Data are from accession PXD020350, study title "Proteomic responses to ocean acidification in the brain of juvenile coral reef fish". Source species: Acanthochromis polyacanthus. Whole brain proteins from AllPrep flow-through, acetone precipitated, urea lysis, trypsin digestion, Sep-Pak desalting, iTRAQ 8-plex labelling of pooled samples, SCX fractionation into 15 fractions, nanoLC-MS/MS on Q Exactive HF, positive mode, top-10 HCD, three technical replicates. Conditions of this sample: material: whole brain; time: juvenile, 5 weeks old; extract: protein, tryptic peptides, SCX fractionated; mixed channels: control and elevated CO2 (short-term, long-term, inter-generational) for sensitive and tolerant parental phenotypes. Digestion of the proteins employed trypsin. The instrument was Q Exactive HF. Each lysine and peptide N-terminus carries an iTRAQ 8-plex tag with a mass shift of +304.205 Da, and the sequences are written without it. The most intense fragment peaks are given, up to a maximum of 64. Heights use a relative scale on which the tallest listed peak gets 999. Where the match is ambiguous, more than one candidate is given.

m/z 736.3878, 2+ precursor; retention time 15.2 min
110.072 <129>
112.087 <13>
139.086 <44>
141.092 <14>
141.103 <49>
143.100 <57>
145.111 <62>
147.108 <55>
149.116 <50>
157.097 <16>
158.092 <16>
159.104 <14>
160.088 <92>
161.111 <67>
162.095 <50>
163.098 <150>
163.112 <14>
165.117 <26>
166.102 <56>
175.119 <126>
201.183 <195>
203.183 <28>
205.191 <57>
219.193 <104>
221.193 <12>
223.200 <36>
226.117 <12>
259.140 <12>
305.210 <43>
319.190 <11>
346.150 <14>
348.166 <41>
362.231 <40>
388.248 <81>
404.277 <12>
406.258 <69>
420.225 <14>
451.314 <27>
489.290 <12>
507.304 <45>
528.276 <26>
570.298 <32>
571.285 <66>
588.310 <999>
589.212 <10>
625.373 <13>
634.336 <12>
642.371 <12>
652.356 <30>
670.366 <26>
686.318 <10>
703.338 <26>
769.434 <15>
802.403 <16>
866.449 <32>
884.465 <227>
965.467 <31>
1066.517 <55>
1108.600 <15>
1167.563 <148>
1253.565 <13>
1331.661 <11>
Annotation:
Imm-R-NH3	112.087
y1-NH3	158.092
y1	175.119
int. PAG	226.117
y2-NH3	259.140
cleaved tag	305.210
b1	406.258
y4	420.225
b2-H2O	489.290
b2	507.304
y6-H2O	570.298
y6-NH3	571.285
y6	588.310
a3	642.371
b3-H2O	652.356
b3	670.366
y7-NH3	686.318
y7	703.338
b4	769.434
y8	802.403
b5-H2O	866.449
b5	884.465
y9	965.467
y10	1066.517
Possible sequences:
- TTYVDPAGSTR 99%
Molecular formula: C56[13C]7H102N17[15N]O22; Precursor error: -0.7 ppm; Explained intensity: 51%; Bond coverage: 7 of 10; Species: Acanthochromis polyacanthus; Residues the ladder does not order: P6-A7, G8-T10